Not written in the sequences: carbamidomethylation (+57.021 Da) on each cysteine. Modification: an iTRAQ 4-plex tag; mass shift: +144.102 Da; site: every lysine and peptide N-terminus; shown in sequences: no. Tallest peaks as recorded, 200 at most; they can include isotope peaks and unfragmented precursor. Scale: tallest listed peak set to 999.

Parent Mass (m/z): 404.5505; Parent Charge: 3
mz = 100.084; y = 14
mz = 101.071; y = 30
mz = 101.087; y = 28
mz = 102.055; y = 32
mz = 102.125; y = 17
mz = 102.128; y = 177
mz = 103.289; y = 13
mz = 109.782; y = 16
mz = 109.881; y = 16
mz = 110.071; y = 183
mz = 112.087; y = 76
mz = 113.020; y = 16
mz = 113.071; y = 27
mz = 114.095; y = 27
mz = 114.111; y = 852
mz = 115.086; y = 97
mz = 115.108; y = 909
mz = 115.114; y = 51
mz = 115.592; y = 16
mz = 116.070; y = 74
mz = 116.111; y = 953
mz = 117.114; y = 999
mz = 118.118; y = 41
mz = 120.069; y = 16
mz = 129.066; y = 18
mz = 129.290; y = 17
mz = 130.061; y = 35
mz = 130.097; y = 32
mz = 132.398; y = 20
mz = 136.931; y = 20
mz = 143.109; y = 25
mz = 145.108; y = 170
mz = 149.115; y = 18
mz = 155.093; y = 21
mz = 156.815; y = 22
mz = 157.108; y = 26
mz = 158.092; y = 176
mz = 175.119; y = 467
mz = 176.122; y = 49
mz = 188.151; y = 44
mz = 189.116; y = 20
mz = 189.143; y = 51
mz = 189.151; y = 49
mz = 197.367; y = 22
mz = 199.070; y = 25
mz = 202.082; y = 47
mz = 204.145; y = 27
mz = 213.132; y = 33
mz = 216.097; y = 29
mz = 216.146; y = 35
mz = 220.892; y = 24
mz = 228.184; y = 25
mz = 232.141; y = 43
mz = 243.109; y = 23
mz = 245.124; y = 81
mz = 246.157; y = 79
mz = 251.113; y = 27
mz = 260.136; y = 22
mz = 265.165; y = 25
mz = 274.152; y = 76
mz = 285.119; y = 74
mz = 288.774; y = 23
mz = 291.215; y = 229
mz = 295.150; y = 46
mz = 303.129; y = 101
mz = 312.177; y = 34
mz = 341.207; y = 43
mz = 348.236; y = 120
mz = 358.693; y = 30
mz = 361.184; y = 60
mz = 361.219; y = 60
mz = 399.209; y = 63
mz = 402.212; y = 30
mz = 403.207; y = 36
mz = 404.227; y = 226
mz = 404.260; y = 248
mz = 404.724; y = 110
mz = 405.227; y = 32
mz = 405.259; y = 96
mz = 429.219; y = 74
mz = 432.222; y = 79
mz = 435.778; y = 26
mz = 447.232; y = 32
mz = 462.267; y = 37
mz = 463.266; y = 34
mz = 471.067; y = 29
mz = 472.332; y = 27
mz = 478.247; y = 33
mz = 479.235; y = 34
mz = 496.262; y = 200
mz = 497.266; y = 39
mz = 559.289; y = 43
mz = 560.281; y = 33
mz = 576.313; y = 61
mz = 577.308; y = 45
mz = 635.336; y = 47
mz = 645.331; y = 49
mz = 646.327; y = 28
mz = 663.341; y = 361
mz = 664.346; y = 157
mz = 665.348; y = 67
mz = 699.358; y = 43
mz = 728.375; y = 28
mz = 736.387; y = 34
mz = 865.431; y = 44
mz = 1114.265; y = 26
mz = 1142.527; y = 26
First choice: ESAQRPSHR 99%
Modified residues: only the fixed ones
Formula: C46[13C]3H82N19[15N]O16
Theoretical neutral mass: 1210.6289 Da
Error: +0.7 ppm
Explained intensity: 59%
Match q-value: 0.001
Protein: Carboxylesterase 1D (Ces1d, Q8VCT4)
Position in protein: 552-560
Taxon: Mus musculus
Precursor neutral mass: 1210.630 Da
Order not shown by the fragments: none
Fragment annotation: imm(Q) 101.071, imm(E) 102.055, imm(H) 110.071, imm(R-NH3) 112.087, reporter 114.111, reporter 115.108, reporter 115.114, reporter 116.111, reporter 117.114, reporter isotope 118.118, intact tag 145.108, y1-H2O 157.108, y1-NH3 158.092, y1 175.119, y1 isotope 176.122, a1 246.157, b1 274.152, y2-NH3 295.150, y2 312.177, b5++ 358.693, b2 361.184, y3 399.209, b3 432.222, y4-H2O 478.247, y4-NH3 479.235, y4 496.262, y4 isotope 497.266, b4 560.281, y5-NH3 635.336, b5-NH3 699.358

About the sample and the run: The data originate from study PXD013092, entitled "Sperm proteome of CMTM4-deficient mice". Sample from Mus musculus. Sample details: material: sperm; itraq mix: Cmtm4 knockout and wild type. For digestion, trypsin was used. MS used: Q Exactive.